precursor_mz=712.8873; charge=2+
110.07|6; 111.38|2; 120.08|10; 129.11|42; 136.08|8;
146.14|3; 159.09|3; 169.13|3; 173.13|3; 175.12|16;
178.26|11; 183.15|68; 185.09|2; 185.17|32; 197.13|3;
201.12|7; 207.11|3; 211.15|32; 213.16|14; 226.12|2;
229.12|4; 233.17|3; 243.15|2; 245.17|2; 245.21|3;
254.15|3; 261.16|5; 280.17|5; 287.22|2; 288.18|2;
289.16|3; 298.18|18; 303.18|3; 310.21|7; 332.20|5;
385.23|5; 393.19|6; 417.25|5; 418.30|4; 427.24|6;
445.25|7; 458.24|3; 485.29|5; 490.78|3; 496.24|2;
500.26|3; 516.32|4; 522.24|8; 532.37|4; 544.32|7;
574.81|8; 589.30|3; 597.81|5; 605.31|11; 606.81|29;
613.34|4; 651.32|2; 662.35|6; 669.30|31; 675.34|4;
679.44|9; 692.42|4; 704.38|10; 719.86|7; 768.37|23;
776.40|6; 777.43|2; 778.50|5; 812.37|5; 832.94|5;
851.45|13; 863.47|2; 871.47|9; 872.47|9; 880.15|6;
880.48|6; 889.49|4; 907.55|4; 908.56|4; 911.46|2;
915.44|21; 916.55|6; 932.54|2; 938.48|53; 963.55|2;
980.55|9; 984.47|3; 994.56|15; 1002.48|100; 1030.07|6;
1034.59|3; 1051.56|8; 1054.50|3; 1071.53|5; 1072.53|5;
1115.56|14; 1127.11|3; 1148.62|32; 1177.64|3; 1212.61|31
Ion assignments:
175.12 → y1 +R
393.19 → y3 +AM(ox)
522.24 → y4 +E
669.30 → y5 +F
768.37 → y6 +V
915.44 → y7 +F
1002.48 → y8 +S
1115.56 → y9 +I
1212.61 → y10 +P
606.81 → y10^2
213.16 → b2 +VL
310.21 → b3 +P
458.24 → y4-CH4SO
605.31 → y5-CH4SO
851.45 → y7-CH4SO
938.48 → y8-CH4SO
984.47 → y8-H2O
1051.56 → y9-CH4SO
1148.62 → y10-CH4SO
574.81 → y10-CH4SO^2
597.81 → y10-H2O^2
185.17 → a2
704.38 → p-NH3^2
280.17 → internal PIS-H2O
298.18 → internal PIS
445.25 → internal PISF
544.32 → internal PISFV
120.08 → Imm-F
Proposed sequence: VLPISFVFEAM(ox)R
Conf.: possible
Close rivals: VIPISFVFEAM(ox)R [possible]
The sequence fits with Ile and with Leu.
Precursor neutral mass: 1423.760 Da

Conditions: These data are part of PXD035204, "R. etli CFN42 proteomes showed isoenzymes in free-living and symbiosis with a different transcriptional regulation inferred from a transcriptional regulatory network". This sample is of Rhizobium etli CFN 42 origin. Conditions of this sample: strain: CFN42; material: bacteroids from root nodules; setting: symbiosis with Phaseolus vulgaris; time: 18 days post-inoculation. Protein cleavage by trypsin. Fragmentation: HCD; instrument: LTQ.